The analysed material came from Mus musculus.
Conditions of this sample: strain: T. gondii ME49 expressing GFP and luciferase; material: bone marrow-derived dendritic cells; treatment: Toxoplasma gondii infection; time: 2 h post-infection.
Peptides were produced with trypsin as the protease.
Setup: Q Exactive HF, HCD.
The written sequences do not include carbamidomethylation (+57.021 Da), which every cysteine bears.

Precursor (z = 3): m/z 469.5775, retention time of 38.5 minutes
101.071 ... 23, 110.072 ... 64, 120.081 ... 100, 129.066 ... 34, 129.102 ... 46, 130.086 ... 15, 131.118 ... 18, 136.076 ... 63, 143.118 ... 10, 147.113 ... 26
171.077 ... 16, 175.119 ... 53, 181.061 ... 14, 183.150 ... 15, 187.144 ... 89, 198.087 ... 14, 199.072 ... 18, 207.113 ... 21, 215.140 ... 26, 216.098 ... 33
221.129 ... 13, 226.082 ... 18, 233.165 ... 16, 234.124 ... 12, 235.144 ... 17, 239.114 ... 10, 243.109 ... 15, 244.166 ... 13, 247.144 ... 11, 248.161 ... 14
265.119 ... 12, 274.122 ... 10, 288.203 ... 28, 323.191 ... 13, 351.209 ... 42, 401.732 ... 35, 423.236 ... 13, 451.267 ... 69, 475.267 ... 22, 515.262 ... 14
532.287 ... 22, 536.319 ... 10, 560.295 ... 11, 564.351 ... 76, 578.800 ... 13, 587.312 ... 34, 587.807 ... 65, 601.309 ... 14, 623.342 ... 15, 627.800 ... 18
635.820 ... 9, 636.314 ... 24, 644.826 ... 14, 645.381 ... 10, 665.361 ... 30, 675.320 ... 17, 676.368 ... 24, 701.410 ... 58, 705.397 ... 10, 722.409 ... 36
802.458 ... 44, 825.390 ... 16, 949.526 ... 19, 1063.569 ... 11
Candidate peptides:
1) TNQNFTHLYLR, probability 99%
Modified residues: none
Formula: C63H95N19O18
Theoretical neutral mass: 1405.7102 Da
Bonds covered: 9 of 10
Protein: NACHT, LRR and PYD domains-containing protein 3 (Nlrp3, Q8R4B8)
Order taken from the database: T1-N2
Assignments: imm(F) = 120.081, y4 = 564.351, y3 = 451.267, y9-NH3^2+ = 587.807, imm(H) = 110.072, imm(Y) = 136.076, y5 = 701.410, y1 = 175.119, y6 = 802.458, y5^2+ = 351.209, y6^2+ = 401.732, y9-H2O^2+ = 587.312, b2 = 216.098, y2 = 288.203, imm(Q) = 101.071, y7^2+ = 475.267, y8^2+ = 532.287, y7 = 949.526, b2-NH3 = 199.072, int NQ = 243.109, int THLY = 515.262, b2-H2O = 198.087, y10-NH3^2+ = 644.826, y8 = 1063.569, int TH = 239.114